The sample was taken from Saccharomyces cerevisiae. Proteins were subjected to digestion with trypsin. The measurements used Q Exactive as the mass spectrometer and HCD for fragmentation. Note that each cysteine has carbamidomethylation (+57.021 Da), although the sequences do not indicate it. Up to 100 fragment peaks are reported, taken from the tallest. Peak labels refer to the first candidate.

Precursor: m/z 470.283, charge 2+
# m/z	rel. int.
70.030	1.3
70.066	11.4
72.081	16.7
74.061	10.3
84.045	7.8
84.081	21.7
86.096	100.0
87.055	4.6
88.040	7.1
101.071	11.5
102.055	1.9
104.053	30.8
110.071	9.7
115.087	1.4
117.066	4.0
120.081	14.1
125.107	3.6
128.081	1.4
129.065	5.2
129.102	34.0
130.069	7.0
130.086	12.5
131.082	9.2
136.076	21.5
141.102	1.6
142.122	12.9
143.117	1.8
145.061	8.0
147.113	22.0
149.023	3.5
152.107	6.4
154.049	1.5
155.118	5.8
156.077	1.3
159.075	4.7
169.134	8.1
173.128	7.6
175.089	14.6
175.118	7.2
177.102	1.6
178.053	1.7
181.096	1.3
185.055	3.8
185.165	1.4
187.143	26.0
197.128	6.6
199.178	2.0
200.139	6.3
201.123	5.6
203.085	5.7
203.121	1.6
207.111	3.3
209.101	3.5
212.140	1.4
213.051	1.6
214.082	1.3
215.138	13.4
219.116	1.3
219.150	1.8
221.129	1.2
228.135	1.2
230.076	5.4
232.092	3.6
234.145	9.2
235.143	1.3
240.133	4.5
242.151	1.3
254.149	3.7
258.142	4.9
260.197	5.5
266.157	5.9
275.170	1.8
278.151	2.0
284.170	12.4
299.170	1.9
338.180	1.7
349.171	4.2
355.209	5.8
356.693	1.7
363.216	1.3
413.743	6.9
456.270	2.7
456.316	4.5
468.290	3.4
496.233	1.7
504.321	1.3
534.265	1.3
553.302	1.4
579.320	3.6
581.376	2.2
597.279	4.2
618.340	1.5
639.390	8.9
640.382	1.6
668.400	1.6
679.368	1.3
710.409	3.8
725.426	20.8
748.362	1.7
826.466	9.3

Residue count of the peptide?
It has 9 residues.

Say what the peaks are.
74.061 Imm-T; 84.081 Imm-K-17; 86.096 Imm-L/I; 110.071 Imm-H; 129.102 y1-18; 130.086 y1-17; 147.113 y1; 187.143 a2; 197.128 b2-18; 215.138 b2; 240.133 internal GSL-18; 254.149 b3-18; 258.142 internal GSL; 266.157 y2-18; 284.170 y2; 338.180 y3-17; 355.209 y3; 363.216 y7^2; 413.743 y8^2; 468.290 y4; 581.376 y5; 668.400 y6; 725.426 y7; 826.466 y8

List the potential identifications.
LTGSLLAHK, almost certain

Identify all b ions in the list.
b2.

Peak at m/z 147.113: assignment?
mz=147.113; ion=y1; description=the last residue (K), charge 1+

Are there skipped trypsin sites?
Zero missed sites.

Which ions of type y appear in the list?
y1, y2, y3, y4, y5, y6, y7 and y8.